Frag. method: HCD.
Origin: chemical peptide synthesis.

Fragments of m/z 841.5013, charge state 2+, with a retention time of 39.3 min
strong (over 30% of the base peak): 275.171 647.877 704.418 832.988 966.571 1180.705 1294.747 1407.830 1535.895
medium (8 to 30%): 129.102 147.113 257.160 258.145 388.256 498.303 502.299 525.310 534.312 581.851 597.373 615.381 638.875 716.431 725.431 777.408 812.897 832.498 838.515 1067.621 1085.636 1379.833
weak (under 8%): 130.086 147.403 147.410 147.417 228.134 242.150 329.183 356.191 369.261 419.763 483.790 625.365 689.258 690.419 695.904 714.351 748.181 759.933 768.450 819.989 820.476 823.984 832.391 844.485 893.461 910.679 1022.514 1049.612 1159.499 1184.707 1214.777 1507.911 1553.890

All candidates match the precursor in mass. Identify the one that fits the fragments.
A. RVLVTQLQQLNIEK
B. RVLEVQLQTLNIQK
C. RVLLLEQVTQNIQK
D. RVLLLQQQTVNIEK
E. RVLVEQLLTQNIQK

Choice B, RVLEVQLQTLNIQK.

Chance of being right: 99%
Peak labels:
- y1-H2O, 129.10
- y1-NH3, 130.09
- y1, 147.11
- int. VQ, 228.13
- int. QL, 242.15
- y2-H2O, 257.16
- y2-NH3, 258.15
- y2, 275.17
- int. TLN, 329.18
- int. NIQ, 356.19
- b3, 369.26
- y3, 388.26
- b7²⁺, 419.76
- b8²⁺, 483.79
- b4, 498.30
- y4, 502.30
- b9-H2O²⁺, 525.31
- b9²⁺, 534.31
- b10-H2O²⁺, 581.85
- b5, 597.37
- y5, 615.38
- b11-H2O²⁺, 638.88
- b11²⁺, 647.88
- b12-NH3²⁺, 695.90
- b12²⁺, 704.42
- y6, 716.43
- b6, 725.43
- b13-NH3²⁺, 759.93
- b13²⁺, 768.45
- precursor-H2O²⁺, 832.50
- precursor-NH3²⁺, 832.99
- b7, 838.52
- y7, 844.49
- b8, 966.57
- b9-H2O, 1049.61
- b9, 1067.62
- y9, 1085.64
- b10, 1180.71
- y10, 1184.71
- b11, 1294.75
- a12, 1379.83
- b12, 1407.83
- b13, 1535.90